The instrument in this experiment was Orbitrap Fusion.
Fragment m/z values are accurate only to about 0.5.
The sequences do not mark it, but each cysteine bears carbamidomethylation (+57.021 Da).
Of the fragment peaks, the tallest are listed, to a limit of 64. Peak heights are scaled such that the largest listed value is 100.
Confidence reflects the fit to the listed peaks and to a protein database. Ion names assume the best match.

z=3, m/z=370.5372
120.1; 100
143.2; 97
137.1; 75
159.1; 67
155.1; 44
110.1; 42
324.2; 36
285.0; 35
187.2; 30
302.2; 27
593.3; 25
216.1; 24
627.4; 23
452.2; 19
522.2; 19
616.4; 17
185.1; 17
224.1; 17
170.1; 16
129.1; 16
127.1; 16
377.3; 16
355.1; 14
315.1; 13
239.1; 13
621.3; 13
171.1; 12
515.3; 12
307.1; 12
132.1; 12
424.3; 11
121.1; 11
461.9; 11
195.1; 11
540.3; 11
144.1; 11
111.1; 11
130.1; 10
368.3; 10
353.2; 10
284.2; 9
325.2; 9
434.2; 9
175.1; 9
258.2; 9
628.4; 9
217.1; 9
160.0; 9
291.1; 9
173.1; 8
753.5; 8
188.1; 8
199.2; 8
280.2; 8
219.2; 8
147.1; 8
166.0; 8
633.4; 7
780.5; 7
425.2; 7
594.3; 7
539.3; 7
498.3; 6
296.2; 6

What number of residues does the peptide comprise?
Residue count: 9.

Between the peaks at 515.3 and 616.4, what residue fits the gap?
A residue mass of 101.0, that of threonine (T), matches the observed gap of 101.1.

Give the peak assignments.
110.1 = Imm-H, 120.1 = Imm-F, 137.1 = y1-H2O, 143.2 = a2, 155.1 = y1, 159.1 = Imm-W, 258.2 = y4²⁺, 284.2 = y2-H2O, 302.2 = y2, 355.1 = b6²⁺, 377.3 = y6²⁺, 498.3 = y4-NH3, 515.3 = y4, 616.4 = y5, 753.5 = y6

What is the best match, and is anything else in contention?
AVWHTNVFK[+8.0142]
Confidence: secure, 99%

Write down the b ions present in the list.
b6.